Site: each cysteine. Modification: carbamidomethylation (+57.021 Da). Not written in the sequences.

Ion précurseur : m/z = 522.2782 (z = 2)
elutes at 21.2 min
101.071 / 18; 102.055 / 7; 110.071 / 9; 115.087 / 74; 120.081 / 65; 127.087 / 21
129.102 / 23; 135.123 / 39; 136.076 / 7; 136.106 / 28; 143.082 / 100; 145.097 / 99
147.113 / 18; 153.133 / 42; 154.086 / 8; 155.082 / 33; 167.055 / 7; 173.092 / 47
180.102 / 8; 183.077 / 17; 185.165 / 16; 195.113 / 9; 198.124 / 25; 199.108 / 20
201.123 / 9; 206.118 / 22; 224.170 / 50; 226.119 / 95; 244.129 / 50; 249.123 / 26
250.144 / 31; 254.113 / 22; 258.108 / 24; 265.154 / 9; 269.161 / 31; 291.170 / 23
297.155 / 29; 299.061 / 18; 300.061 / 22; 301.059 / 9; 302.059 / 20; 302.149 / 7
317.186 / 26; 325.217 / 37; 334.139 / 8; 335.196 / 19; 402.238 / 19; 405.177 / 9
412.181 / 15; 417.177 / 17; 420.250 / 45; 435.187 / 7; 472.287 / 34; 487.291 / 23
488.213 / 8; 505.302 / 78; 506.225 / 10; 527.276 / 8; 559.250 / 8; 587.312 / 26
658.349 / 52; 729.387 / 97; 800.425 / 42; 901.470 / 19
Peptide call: AATAAADFTAK(+6.02) - 99%
Mods: a heavy SILAC label on K11
Theoretical neutral mass: 1042.5391 Da
Error: +2.7 ppm
Cleavages seen: 9 of 10
From protein: Serine-threonine kinase receptor-associated protein (Strap, Q9Z1Z2)
Position in protein: 74-84
Protein's organism: Mus musculus
What each peak is: y1 153.133; y2 224.170; y3 325.217; y4 472.287; y5 587.312; y6 658.349; y7 729.387; y8 800.425; y9 901.470; b2 143.082; b3 244.129; y1-H2O 135.123; y1-NH3 136.106; b3-H2O 226.119; b4-H2O 297.155; a2 115.087; internal AT-CO 145.097; internal AT-H2O 155.082; internal AT 173.092; internal FT 249.123; internal AAD 258.108; internal ADF 334.139; internal AADF 405.177; internal ADFT 435.187; Imm-F 120.081

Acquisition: Origin (species): Mus musculus. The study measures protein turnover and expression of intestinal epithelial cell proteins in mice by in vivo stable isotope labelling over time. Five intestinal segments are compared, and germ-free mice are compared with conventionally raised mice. Recorded for this sample: treatment: germ-free. Proteolysis was carried out with trypsin. Fragmentation method: HCD.